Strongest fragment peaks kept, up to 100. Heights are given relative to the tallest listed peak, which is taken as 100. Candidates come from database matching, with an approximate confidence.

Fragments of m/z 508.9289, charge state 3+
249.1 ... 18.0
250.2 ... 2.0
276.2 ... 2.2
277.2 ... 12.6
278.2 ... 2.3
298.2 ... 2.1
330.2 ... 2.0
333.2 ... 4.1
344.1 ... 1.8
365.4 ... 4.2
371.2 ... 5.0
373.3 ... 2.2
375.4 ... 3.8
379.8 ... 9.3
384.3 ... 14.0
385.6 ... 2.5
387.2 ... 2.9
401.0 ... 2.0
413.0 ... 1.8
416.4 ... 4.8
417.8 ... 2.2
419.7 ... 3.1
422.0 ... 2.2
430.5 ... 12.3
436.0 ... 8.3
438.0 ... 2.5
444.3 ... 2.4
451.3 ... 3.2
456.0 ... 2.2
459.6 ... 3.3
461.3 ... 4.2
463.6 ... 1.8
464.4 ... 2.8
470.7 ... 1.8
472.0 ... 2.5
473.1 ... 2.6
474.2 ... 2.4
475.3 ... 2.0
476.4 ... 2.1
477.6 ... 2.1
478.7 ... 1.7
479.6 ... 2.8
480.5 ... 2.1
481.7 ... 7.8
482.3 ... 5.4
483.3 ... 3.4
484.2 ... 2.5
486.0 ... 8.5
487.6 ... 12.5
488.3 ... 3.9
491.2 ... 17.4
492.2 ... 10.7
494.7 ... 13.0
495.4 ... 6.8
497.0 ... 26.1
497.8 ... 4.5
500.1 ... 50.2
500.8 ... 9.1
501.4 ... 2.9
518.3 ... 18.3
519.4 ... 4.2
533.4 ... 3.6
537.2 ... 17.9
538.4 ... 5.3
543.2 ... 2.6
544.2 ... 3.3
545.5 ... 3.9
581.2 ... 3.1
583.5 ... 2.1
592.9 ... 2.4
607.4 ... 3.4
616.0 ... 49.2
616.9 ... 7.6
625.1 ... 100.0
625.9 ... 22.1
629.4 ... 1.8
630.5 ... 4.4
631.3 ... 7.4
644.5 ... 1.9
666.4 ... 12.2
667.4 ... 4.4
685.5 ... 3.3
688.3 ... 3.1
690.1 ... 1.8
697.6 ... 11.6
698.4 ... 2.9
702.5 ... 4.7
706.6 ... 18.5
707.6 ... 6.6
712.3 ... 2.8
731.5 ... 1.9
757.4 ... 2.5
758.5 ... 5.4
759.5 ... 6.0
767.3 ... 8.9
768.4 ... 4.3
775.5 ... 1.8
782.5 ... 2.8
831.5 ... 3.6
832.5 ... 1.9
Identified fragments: [(436.0, "y4"), (537.2, "y5"), (666.4, "y6"), (767.3, "y7"), (384.3, "y7++"), (497.0, "y10++"), (625.1, "y12++"), (706.6, "y13++"), (277.2, "b2"), (758.5, "b7"), (379.8, "b7++"), (430.5, "b8++"), (494.7, "b9++"), (249.1, "a2"), (616.0, "b12++ or y12-H2O++"), (538.4, "y5 iso1"), (667.4, "y6 iso1"), (768.4, "y7 iso1")]
Possible sequences:
1) LYKQPGATETAAM(+15.99)K (0.99)
Modified residues: oxidation on M13 | Chemical formula: C66H109N17O22S | Mass error: -0.3 ppm | Bonds covered: 7 of 13 | Neutral mass: 1523.765 Da

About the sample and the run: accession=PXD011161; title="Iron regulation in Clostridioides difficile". Species sampled: Clostridioides difficile 050-P50-2011. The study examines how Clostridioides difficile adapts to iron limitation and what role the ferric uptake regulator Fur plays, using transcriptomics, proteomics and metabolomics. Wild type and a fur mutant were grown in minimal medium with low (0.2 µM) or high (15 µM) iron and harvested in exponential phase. Cleaved with trypsin. The spectra come from LTQ Orbitrap Elite, and fragmentation was by CID. Fragments were measured at unit resolution, so match them within 0.5 m/z.